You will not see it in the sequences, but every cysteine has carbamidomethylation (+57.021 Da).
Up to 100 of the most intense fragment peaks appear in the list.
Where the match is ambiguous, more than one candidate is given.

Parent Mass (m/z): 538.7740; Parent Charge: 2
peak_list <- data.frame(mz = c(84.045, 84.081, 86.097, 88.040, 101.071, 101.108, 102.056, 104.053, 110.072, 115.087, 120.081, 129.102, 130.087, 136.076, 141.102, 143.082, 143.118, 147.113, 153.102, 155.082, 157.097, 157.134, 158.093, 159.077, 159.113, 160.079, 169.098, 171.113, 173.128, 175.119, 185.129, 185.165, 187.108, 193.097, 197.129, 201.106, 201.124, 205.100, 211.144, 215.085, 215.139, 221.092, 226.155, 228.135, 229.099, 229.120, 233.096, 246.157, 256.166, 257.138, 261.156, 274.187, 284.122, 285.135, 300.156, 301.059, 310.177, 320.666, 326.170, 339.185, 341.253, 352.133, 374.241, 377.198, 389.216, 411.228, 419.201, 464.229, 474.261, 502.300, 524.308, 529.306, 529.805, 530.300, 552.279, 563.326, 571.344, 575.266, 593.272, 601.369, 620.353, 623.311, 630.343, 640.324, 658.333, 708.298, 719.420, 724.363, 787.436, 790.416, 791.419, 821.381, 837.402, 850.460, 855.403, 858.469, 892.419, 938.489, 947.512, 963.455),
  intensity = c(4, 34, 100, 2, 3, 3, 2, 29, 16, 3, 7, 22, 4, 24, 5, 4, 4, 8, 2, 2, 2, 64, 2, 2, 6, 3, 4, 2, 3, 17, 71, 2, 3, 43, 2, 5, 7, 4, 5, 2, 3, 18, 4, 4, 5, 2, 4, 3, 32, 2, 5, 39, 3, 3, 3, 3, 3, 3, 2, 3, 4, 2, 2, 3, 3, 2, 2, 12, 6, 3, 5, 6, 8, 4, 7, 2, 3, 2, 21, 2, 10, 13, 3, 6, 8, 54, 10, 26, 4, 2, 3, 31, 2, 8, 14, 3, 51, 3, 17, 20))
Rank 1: LAALDESMAR
Posterior probability: 0.99
PTMs: none
Elemental formula: C44H77N13O16S
Theoretical neutral mass: 1075.5332 Da
Precursor mass error: +0.2 ppm
Backbone bonds with an ion: 9 of 9
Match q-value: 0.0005
Observed mass: 1075.533 Da
Residues the ladder does not order: none
Peaks accounted for: 86.10 immonium L/I, 185.13 b2, 157.13 a2, 708.30 y6, 892.42 y8, 256.17 b3, 821.38 y7, 104.05 immonium M, 593.27 y5, 963.46 y9, 175.12 y1, 464.23 y4, 201.12 internal LD-CO, 84.05 immonium E-H2O, 143.08 internal AA, 300.16 internal ALD, 115.09 internal AA-CO, 246.16 y2, 377.20 y3, 102.06 immonium E, 229.12 internal LD, 575.27 y5-H2O, 158.09 y1-NH3, 88.04 immonium D
Looks chimeric with: GYMTAYDVR, charge 2, m/z 538.25; its peaks: 221.09 b2, 274.19 y2, 352.13 b3, 389.22 y3, 552.28 y4, 623.31 y5, 724.36 y6, 855.40 y7

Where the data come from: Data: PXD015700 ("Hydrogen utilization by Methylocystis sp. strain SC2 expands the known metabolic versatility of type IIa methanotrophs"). The sample originates from Methylocystis hydrogenophila. Experimental condition: strain: SC2; material: cells. Digestion of the proteins employed trypsin. Instrument | Q Exactive.